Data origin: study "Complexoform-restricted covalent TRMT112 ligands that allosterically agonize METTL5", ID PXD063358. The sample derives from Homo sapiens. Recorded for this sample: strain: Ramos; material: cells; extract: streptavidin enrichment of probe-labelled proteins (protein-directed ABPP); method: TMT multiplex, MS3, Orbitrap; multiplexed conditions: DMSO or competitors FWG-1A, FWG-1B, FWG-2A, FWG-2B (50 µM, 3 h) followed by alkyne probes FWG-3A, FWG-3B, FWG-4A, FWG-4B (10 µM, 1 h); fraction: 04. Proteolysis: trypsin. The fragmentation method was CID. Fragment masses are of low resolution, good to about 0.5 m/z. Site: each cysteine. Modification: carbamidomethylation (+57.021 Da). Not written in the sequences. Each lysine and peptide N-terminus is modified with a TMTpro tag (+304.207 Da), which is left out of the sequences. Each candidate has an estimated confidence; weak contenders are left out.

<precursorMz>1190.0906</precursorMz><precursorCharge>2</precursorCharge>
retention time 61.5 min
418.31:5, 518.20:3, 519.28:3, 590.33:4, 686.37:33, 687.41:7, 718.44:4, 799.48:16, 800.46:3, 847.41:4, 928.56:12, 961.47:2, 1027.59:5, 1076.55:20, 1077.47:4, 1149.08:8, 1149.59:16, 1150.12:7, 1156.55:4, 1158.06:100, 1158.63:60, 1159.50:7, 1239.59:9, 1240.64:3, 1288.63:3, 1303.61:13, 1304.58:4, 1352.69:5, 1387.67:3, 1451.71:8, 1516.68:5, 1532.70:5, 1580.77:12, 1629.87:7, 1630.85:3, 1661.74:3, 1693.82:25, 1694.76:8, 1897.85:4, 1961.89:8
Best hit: ITAQENDM[+15.9949]EVELPAAANSR, 99%
Modified residues: oxidation on M8; Chemical formula: C92[13C]7H164N26[15N]2O37S; Matched intensity: 49%; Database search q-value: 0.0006; From protein: Kinesin-like protein KIF2C (KIF2C, Q99661); Species: Homo sapiens; Neutral mass: 2378.167 Da; Stretches of unproven order: P13-A14, A15-R19
Interpreted peaks:
518.20 → y5+
686.37 → y7+
799.48 → y8+
928.56 → y9+
1027.59 → y10+
1156.55 → y11+
1303.61 → y12+
1532.70 → y14+
1661.74 → y15+
1961.89 → y18+
418.31 → b1+
519.28 → b2+
590.33 → b3+
718.44 → b4+
847.41 → b5+
961.47 → b6+
1076.55 → b7+
1352.69 → b9+
1451.71 → b10+
1580.77 → b11+
1693.82 → b12+
687.41 → y7+ isotope
800.46 → y8+ isotope
1077.47 → b7+ isotope
1304.58 → y12+ isotope
1694.76 → b12+ isotope